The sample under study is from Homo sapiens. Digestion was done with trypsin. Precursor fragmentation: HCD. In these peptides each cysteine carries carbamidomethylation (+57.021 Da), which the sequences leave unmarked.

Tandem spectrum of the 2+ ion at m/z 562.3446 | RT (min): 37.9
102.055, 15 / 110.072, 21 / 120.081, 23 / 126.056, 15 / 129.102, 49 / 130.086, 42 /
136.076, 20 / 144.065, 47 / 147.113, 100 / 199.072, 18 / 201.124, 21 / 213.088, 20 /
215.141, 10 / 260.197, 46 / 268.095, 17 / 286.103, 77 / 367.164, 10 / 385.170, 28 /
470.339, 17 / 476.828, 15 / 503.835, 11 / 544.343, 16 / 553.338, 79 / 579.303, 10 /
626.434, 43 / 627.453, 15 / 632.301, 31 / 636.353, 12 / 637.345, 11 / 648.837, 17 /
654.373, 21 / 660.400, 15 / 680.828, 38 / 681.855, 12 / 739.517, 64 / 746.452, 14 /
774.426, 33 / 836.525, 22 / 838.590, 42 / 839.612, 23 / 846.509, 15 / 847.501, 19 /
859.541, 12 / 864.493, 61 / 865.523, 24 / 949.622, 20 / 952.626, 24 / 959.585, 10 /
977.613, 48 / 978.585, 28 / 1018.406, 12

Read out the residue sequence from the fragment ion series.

In neutral form, the 2+ precursor at m/z 562.3446 has a mass of 1122.675 Da.

In the y series, reading runs from the C-terminus and begins at water plus a proton (19.018):
y1 147.113: +128.095 = K
y2 260.197: +113.084 = L/I
y4 470.339: +210.142 = a gap that may be L/I + P (this step gives no order)
y5 626.434: +156.095 = R
y6 739.517: +113.083 = L/I
y7 838.590: +99.073 = V
y8 952.626: +114.036 = N
Difference between MH+ and the last y ion: 171.06 = a gap that may be G + N (this step gives no order)

b ladder (N-terminus first), start = proton (1.007):
b 286.103: +285.096 = a stretch of undetermined residues
b 385.170: +99.067 = V
b 864.493: +479.323 = a stretch of undetermined residues
Step from the final b ion to the whole peptide (MH+ - H2O): 241.18 = a gap that may be K + L/I (this step gives no order)

These steps get as far as {171.06}NVLR{210.142}LK, leaving the gaps open. L is written for L/I.

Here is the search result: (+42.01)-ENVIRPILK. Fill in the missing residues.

171.06: (+42.01)-E, 171.053 by calculation
210.142: PI, 210.137 by calculation
The peptide's calculated mass is 1122.676 Da.

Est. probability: 0.99
Explained peaks: 147.113 [y1], 260.197 [y2], 470.339 [y4], 626.434 [y5], 739.517 [y6], 838.590 [y7], 952.626 [y8], 286.103 [b2], 385.170 [b3], 864.493 [b7], 129.102 [y1-H2O], 130.086 [y1-NH3], 268.095 [b2-H2O], 367.164 [b3-H2O], 636.353 [b5-H2O], 144.065 [a1], 553.338 [parent-H2O(2+)], 102.055 [E immonium]